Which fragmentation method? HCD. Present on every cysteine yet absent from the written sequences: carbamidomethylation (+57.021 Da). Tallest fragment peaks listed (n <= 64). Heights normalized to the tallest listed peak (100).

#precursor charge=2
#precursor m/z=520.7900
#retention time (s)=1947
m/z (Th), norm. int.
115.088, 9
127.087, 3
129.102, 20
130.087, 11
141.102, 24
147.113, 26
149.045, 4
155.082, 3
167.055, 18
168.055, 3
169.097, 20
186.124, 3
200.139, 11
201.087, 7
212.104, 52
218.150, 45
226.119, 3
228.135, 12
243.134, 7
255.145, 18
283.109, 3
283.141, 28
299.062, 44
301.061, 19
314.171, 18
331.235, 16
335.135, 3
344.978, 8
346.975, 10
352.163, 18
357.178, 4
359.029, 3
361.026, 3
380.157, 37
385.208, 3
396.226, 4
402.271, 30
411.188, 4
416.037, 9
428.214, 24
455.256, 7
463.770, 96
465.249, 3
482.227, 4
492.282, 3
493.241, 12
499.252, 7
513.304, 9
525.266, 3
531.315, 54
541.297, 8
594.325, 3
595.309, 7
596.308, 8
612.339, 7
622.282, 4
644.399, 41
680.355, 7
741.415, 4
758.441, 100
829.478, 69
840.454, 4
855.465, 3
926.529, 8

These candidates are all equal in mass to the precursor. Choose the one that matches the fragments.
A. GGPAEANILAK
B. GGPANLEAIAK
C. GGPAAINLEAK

Choice B, GGPANLEAIAK.

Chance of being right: 99%
Labelled peaks: 127.087 (internal GP-28), 129.102 (y1-18), 130.087 (y1-17), 141.102 (internal PA-28), 147.113 (y1), 155.082 (internal GP), 169.097 (internal PA), 200.139 (y2-18), 201.087 (internal EA), 212.104 (b3), 218.150 (y2), 226.119 (internal GPA), 228.135 (internal NL), 243.134 (internal LE), 255.145 (a4), 283.141 (b4), 314.171 (internal LEA), 331.235 (y3), 357.178 (internal NLE), 380.157 (b5-17), 385.208 (internal EAIA), 396.226 (internal PANL), 402.271 (y4), 428.214 (internal ANLE), 455.256 (y9-17^2), 463.770 (y9^2), 492.282 (y10^2), 493.241 (b6-17), 513.304 (y5-18), 525.266 (internal PANLE), 531.315 (y5), 596.308 (internal PANLEA), 622.282 (b7-17), 644.399 (y6), 741.415 (y7-17), 758.441 (y7), 829.478 (y8), 926.529 (y9)